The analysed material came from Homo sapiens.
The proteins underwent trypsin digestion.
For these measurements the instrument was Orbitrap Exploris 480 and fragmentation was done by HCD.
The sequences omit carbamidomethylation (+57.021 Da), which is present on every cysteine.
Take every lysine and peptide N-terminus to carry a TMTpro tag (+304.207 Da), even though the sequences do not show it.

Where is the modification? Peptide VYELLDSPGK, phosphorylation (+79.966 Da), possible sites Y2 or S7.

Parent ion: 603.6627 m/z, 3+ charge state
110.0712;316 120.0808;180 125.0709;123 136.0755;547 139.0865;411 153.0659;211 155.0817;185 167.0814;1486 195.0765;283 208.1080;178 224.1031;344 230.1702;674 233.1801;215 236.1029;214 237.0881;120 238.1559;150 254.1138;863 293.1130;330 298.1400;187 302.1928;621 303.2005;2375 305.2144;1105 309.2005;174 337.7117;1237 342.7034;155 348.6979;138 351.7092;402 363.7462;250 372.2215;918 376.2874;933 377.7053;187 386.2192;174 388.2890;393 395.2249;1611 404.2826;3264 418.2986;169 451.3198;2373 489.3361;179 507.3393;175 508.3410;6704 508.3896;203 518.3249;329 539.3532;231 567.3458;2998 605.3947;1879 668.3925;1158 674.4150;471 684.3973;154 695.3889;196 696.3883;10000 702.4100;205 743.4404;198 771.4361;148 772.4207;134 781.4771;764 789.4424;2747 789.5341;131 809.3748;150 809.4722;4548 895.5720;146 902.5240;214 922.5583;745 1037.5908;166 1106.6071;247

There is a fit between b2+ at 567.3458, b3+ at 696.3883 and b4+ at 809.4722 and S7, and none between b2+ at 567.3458, b3+ at 696.3883 and b4+ at 809.4722 and Y2. The site turns out to be S7: VYELLDS(ph)PGK.

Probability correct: 0.99
Fragment ions:
136.0755  Y immonium
155.0817  internal PG
293.1130  internal YE
303.2005  y3++
305.2144  intact tag
337.7117  y4-H3PO4++
376.2874  a1+
395.2249  y5-H3PO4++
404.2826  b1+
451.3198  y1+
508.3410  y2+
539.3532  a2+
567.3458  b2+
605.3947  y3+
668.3925  a3+
674.4150  y4-H3PO4+
696.3883  b3+
781.4771  a4+
789.4424  y5-H3PO4+
809.4722  b4+
902.5240  y6-H3PO4+
922.5583  b5+
1037.5908  b6+
1106.6071  b7-H3PO4+